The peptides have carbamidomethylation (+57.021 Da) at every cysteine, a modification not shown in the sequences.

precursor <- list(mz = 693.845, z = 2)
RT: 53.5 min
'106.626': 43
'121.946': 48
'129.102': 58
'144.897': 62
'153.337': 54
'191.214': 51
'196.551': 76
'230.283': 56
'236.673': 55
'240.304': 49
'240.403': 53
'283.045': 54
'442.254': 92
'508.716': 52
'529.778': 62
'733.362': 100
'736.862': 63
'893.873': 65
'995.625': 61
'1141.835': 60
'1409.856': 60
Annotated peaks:
y6	733.362
y1-H2O	129.102
Best hit: KHQYPEGDVWK
Chance of being right: 60%
Other contenders: other 40%
Precursor neutral mass: 1385.675 Da

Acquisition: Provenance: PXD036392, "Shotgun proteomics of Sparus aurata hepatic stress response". Organism of origin: Sparus aurata. The sample: material: liver; trial: net handling; time: 45 days. The sample was digested using trypsin. For these measurements the instrument was Q Exactive.